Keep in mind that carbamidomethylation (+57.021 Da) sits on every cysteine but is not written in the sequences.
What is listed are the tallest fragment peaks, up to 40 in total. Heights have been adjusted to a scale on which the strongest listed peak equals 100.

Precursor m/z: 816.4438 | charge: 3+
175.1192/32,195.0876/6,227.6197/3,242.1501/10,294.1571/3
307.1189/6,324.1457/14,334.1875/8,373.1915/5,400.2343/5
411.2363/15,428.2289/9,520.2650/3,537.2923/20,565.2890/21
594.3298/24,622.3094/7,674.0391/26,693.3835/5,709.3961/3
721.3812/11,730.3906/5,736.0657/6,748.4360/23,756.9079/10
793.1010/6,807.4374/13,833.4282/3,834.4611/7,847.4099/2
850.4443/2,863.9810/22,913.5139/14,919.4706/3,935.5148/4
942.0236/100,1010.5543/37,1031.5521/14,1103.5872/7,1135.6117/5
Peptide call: AGIWHGVLTPLDRPADFLVVDR [99%]
Formula: C113H175N31O30; Backbone bonds with an ion: 11 of 21; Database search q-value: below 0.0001; Source protein: Ureidoglycolate hydrolase (Pden_2103, A1B3V1); Protein positions: 119-140; Protein's organism: Paracoccus denitrificans; Measured neutral mass: 2446.310 Da
Explained peaks: y1 (175.1192); int. HG (195.0876); b3 (242.1501); int. HGV (294.1571); int. WH (324.1457); a4 (400.2343); b4 (428.2289); a5 (537.2923); b5 (565.2890); y10^2 (594.3298); b6 (622.3094); a7 (693.3835); b7 (721.3812); y19^3 (736.0657); y6 (748.4360); y13^2 (756.9079); y14^2 (807.4374); b8 (834.4611); b16^2 (850.4443); y15^2 (863.9810); y16^2 (913.5139); b9 (935.5148); y17^2 (942.0236); y18^2 (1010.5543); y9 (1031.5521); y19^2 (1103.5872)

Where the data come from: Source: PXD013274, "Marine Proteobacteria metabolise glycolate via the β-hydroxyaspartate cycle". Sample species: Paracoccus denitrificans PD1222. Experimental condition: strain: PD1222; material: cells; time: mid-exponential phase; extract: SDS lysate, tryptic peptides (SP3). The protease used was trypsin. Tandem mass spectra were obtained on Q Exactive.